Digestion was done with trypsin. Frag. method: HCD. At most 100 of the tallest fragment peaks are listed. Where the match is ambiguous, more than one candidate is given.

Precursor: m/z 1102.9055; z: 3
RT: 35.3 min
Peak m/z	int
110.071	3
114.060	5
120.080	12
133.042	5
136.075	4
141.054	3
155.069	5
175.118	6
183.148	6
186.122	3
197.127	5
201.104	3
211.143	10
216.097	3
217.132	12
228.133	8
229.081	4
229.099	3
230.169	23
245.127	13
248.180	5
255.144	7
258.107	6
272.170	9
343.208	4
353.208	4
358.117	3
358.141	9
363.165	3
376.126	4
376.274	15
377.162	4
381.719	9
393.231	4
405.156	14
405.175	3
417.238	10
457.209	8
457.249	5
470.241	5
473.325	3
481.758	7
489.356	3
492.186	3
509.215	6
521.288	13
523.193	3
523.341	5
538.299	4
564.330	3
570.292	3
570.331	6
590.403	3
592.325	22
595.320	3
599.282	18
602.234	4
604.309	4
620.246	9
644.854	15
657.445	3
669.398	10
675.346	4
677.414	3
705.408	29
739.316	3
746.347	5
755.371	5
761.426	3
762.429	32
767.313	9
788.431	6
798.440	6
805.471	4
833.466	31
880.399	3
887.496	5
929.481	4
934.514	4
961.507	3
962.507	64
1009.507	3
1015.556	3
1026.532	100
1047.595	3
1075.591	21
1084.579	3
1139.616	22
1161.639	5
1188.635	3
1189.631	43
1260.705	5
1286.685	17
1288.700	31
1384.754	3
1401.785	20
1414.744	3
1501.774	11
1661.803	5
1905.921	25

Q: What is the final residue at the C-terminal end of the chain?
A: The residue is arginine (R).

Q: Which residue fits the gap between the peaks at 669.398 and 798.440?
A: The residue mass of glutamate (E) is 129.043, which matches the gap of 129.042.

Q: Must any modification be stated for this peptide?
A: Yes. Modification entry: a TMT 6/10/11-plex tag on the N-terminus and carbamidomethylation on C14.

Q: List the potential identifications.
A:
* [TMT6plex]-YQALGAELNVLPFC[Carbamidomethyl]SQFIPMEVINAPR, 99%

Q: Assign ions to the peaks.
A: 120.080 is F immonium, 133.042 is C(cam) immonium, 136.075 is Y immonium, 175.118 is y1, 183.148 is int. LP-CO, 201.104 is int. PM-CO, 211.143 is int. LP, 216.097 is int. SQ, 217.132 is int. PF-CO, 228.133 is int. LN, 229.099 is int. PM, 230.169 is whole tag, 245.127 is int. PF, 255.144 is y2-NH3, 258.107 is int. GAE, 272.170 is y2, 343.208 is y3, 358.117 is int. C[Carbamidomethyl]SQ-H2O, 358.141 is int. PME, 363.165 is int. SQF, 376.126 is int. C[Carbamidomethyl]SQ, 393.231 is b1, 405.156 is int. PFC[Carbamidomethyl], 457.209 is int. PMEV, 457.249 is y4, 492.186 is int. PFC[Carbamidomethyl]S, 521.288 is b2, 523.193 is int. FC[Carbamidomethyl]SQ, 564.330 is a3, 570.292 is int. PMEVI, 570.331 is y5, 592.325 is b3, 620.246 is int. PFC[Carbamidomethyl]SQ, 669.398 is y6, 677.414 is a4, 705.408 is b4, 762.429 is b5, 767.313 is int. PFC[Carbamidomethyl]SQF, 798.440 is y7, 805.471 is a6, 833.466 is b6, 929.481 is y8, 934.514 is a7, 962.507 is b7, 1009.507 is y9-NH3, 1026.532 is y9, 1047.595 is a8, 1075.591 is b8, 1139.616 is y10, 1161.639 is a9, 1189.631 is b9, 1260.705 is a10, 1286.685 is y11, 1288.700 is b10, 1384.754 is b11-NH3, 1401.785 is b11, 1414.744 is y12, 1501.774 is y13, 1661.803 is y14, 1905.921 is y16

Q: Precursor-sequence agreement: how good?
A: From the calculated m/z, 1102.9121, an error of -6.0 ppm follows.

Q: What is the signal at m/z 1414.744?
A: The ion y12 gives the peak at m/z 1414.744; it corresponds to the last 12 residues (QFIPMEVINAPR), charge 1+.